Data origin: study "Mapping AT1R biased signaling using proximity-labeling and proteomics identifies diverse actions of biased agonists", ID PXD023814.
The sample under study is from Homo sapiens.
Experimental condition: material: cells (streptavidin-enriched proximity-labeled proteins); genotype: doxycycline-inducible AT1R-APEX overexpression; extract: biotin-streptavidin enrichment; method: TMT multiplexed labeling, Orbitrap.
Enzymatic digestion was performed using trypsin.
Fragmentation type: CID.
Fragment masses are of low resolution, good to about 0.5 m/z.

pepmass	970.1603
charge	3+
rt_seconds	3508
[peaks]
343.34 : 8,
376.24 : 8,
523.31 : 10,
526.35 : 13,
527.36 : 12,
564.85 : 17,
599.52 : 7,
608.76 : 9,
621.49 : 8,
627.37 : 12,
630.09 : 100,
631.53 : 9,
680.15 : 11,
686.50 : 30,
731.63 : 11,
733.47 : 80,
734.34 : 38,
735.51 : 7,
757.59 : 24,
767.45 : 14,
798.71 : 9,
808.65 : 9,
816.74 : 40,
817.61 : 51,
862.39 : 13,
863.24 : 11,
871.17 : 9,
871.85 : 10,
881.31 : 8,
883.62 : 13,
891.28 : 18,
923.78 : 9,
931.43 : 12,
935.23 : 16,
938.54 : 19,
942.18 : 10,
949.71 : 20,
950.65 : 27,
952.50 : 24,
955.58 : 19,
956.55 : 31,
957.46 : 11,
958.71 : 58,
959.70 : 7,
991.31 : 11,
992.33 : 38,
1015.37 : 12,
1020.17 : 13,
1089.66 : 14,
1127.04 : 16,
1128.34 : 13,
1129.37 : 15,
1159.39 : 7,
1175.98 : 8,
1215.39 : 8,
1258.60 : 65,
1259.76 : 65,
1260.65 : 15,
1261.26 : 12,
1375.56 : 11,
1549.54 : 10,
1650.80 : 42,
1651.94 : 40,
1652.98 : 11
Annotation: {"343.34": "b1", "376.24": "y1", "523.31": "y2", "630.09": "y9++", "731.63": "b11++", "733.47": "y4", "734.34": "y4 iso1", "767.45": "y12++", "816.74": "b13-H2O++", "862.39": "y5", "891.28": "y14++", "950.65": "b16-H2O++", "955.58": "y15++", "1128.34": "b19-H2O++ or b8", "1215.39": "b9", "1258.60": "y9", "1375.56": "b10", "1549.54": "b12", "1650.80": "b13", "1651.94": "b13 iso1"}
Likeliest peptide: (+229.16)-LPSTDQQESC(+57.02)SSTPGLEEPLFK(+229.16)
Confidence: 99%
Mods: a TMT 6/10/11-plex tag on the N-terminus, carbamidomethylation on C10 and a TMT 6/10/11-plex tag on K22 | Formula: C120[13C]8H204N28[15N]2O44S | Monoisotopic mass: 2907.4577 Da | Precursor mass error: +0.5 ppm | Share of listed intensity explained: 44% | Backbone bonds with an ion: 12 of 21 | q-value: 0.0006 | Protein: Golgin subfamily B member 1 (GOLGB1, Q14789) | Taxon: Homo sapiens | Order not fixed by the main ion series: P2-Q7, P14-E17, P19-L20